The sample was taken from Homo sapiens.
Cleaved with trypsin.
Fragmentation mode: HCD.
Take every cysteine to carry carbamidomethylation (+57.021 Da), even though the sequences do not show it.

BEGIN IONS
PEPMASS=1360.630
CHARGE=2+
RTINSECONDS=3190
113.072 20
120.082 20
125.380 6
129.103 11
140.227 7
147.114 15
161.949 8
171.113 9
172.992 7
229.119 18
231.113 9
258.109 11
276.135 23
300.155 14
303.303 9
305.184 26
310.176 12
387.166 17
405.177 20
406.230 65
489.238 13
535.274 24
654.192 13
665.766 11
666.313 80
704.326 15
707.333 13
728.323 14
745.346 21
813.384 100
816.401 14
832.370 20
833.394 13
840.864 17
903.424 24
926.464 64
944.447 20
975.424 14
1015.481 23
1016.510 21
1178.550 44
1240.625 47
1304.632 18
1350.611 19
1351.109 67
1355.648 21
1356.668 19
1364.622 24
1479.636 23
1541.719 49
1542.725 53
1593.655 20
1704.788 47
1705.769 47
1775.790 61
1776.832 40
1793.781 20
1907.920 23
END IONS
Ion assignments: y7+ = 813.384 | y6+ = 666.313 | y4+ = 406.230 | y8+ = 926.464 | y16+ = 1775.790 | y14+ isotope = 1542.725 | y14+ = 1541.719 | y11+ = 1240.625 | y15+ = 1704.788 | y3+ = 305.184 | y5+ = 535.274 | int. FQ = 276.135 | y12+ = 1355.648 | int. EFQ = 405.177 | imm F = 120.082 | int. VE = 229.119 | int. EFQ-H2O = 387.166 | y1+ = 147.114 | b6-H2O+ = 728.323 | b4+ = 489.238 | int. QE = 258.109 | y1-H2O+ = 129.103
Rank 1: [Acetyl]-AVEFQEAQAYADDNSLLFMETSAK (99%)
PTMs: acetylation on the N-terminus | Monoisotopic mass: 2719.2323 Da | Share of listed intensity explained: 53% | Backbone bonds with an ion: 13 of 23 | From protein: Ras-related protein Rab-5C (RAB5C, P51148) | Neutral mass: 2719.245 Da